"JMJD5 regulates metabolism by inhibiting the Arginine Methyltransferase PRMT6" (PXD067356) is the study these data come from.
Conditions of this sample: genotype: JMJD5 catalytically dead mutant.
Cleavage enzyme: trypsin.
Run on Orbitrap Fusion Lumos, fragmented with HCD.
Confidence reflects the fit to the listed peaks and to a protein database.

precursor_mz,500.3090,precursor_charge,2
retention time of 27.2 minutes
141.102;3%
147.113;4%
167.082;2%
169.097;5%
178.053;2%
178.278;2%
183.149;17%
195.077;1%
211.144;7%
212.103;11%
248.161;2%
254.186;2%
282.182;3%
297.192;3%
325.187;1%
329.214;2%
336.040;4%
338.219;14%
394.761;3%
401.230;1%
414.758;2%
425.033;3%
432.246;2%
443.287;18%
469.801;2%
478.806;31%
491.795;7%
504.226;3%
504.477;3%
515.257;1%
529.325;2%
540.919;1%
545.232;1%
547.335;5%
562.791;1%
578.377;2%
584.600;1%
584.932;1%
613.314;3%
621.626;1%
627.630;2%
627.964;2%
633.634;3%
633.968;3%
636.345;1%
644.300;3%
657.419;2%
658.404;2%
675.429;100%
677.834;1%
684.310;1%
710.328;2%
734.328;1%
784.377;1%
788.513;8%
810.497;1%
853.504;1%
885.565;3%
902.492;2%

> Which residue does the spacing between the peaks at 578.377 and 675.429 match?
Taking the difference yields 97.052, in agreement with proline (P), residue mass 97.053.

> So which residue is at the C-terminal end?
That is lysine (K).

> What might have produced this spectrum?
[+43.0058]-APIPFRKK (good, 85%); alternatively something else (speculative, 15%)

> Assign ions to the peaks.
675.43 (y5), 443.29 (y7(2+)), 183.15 (internal-PI-28), 338.22 (y5(2+)), 212.10 (b2), 788.51 (y6), 491.80 (prec-17(2+)), 211.14 (internal-PI), 147.11 (y1), 885.57 (y7), 297.19 (a3), 394.76 (y6(2+)), 529.33 (internal-PFRK), 658.40 (y5-17), 578.38 (y4), 325.19 (b3), 401.23 (internal-PFR), 853.50 (b7)

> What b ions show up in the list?
b2, b3 and b7.